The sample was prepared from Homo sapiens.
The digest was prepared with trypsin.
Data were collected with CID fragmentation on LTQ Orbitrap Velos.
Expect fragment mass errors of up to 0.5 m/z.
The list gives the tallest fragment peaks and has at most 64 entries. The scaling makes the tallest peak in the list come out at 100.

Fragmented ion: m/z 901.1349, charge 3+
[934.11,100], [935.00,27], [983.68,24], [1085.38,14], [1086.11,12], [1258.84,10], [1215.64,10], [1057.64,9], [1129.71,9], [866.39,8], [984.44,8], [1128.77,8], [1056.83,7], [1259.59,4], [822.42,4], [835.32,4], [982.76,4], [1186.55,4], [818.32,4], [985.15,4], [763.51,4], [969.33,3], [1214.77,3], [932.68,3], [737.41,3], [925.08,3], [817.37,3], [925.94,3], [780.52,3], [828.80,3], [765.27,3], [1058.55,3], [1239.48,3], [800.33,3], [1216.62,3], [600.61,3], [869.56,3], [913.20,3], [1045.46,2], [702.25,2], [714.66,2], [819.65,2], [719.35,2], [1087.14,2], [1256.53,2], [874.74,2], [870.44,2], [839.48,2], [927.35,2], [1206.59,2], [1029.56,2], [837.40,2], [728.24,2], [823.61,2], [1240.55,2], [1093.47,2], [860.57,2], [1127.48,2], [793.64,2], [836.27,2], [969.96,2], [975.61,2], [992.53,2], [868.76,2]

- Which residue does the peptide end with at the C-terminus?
  R, that is, arginine.

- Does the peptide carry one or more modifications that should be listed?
  Yes. Mods: a heavy SILAC label on R18 and a heavy SILAC label on R26.

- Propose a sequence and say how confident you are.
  {"NASGDSGFVPNNILDIVR(+10)PPESGLGR(+10)": "99%"}

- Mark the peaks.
  b9-H2O at 817.37 | y8 at 822.42 | y8 M+1 at 823.61 | b9 at 835.32 | b9 M+1 at 836.27 | y17^2 at 934.11 | y18^2 at 983.68 | y20^2 at 1085.38 | y24^2 at 1258.84

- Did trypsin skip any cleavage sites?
  Zero missed sites.

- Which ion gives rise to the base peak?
  Assignment for m/z 934.11: y17^2, i.e. the last 17 residues (PNNILDIVRPPESGLGR), charge 2+.

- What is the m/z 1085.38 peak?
  m/z 1085.38 is y20^2: the last 20 residues (GFVPNNILDIVRPPESGLGR), charge 2+.

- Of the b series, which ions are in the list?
  b9.